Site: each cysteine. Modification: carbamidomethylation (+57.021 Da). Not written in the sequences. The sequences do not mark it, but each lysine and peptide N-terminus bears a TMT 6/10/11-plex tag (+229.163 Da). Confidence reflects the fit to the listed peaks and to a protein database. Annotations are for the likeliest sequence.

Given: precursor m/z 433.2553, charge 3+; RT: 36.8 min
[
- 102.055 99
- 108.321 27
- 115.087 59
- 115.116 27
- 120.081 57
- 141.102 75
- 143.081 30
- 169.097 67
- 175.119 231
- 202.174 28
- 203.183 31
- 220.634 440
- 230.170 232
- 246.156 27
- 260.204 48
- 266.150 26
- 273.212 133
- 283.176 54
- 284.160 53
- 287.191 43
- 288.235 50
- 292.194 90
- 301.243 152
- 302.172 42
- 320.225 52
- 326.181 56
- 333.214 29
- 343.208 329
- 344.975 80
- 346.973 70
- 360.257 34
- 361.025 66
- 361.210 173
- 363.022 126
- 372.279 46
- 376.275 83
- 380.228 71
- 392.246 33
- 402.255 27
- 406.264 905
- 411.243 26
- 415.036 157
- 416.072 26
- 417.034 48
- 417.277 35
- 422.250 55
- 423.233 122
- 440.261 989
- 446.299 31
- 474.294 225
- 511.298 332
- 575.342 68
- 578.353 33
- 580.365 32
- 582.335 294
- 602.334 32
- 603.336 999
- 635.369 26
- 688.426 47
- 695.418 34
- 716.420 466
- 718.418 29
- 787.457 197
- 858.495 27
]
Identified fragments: 175.119 is y1, 246.156 is y2, 343.208 is y3, 440.261 is y4, 220.634 is y4^2, 511.298 is y5, 582.335 is y6, 695.418 is y7, 361.210 is b1, 474.294 is b2, 603.336 is b3, 716.420 is b4, 787.457 is b5, 858.495 is b6, 326.181 is y3-NH3, 422.250 is y4-H2O, 423.233 is y4-NH3, 333.214 is a1, 446.299 is a2, 575.342 is a3, 688.426 is a4, 115.087 is int. AA-CO, 141.102 is int. AP-CO, 143.081 is int. AA, 169.097 is int. AP, 266.150 is int. APP, 102.055 is imm E, 230.170 is cleaved tag
Interpretation: MIEIAAPPAR (prob. 99%)
Molecular formula: C55[13C]4H101N14[15N]O15S
Explained intensity: 67%
Bonds covered: 9 of 9
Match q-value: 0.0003
Protein: Sulfide/dihydroorotate dehydrogenase-like FAD/NAD-binding protein (DQK91_19930, A0A6P1ZEJ7)
Position in protein: 1-10
Species: Oceanidesulfovibrio marinus
Precursor neutral mass: 1296.744 Da

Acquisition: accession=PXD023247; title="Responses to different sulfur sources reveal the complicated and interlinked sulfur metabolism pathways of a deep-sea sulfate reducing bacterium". This one is from Oceanidesulfovibrio marinus. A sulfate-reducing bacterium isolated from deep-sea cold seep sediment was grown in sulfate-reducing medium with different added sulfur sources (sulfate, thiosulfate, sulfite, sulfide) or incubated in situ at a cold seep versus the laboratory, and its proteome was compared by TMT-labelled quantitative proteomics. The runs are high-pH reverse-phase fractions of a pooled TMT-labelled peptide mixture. Sample details: run type: fraction series; strain: CS1; material: cells. Peptides were produced with trypsin as the protease. Setup: Q Exactive Plus, HCD.